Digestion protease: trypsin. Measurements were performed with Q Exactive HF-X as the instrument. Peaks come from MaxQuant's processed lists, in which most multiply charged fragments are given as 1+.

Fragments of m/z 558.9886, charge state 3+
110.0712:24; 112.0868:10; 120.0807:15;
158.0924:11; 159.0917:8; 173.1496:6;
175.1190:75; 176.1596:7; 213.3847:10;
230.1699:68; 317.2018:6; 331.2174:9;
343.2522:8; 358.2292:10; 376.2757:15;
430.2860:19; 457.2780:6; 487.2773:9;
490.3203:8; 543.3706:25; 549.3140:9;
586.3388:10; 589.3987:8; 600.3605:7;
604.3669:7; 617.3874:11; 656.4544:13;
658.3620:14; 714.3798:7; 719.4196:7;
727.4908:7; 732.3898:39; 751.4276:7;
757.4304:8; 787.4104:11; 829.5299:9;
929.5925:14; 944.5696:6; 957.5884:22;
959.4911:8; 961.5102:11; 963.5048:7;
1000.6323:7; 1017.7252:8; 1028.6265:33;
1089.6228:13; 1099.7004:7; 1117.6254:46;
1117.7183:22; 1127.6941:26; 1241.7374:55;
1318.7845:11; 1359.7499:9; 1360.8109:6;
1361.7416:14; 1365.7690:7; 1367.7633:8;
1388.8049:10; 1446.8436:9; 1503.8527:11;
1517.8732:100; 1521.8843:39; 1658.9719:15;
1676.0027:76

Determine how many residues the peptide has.
Residues: 12.

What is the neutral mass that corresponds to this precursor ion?
Neutral mass = 3 × (m/z − 1.00728) = 1673.944 Da.

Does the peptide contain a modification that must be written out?
Affirmative: a TMT 6/10/11-plex tag on the N-terminus.

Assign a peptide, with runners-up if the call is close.
(+229.16)-LSIIATDHTYRR - 99%

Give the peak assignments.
[(175.1190, "y1"), (230.1699, "intact tag"), (732.3898, "y5"), (543.3706, "b3"), (110.0712, "immonium H"), (430.2860, "b2"), (656.4544, "b4"), (158.0924, "y1-17"), (112.0868, "immonium R-17"), (331.2174, "y2"), (343.2522, "b1"), (714.3798, "y5-18"), (727.4908, "b5")]

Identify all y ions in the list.
y1, y2 and y5.

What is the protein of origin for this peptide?
Collagen alpha-1(VI) chain (COL6A1, P12109), residues 200 to 211.

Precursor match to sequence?
Compared with the calculated m/z (558.9878), the error amounts to +1.4 ppm.

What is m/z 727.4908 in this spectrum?
The ion b5 accounts for m/z 727.4908: the first 5 residues (LSIIA), charge 1+.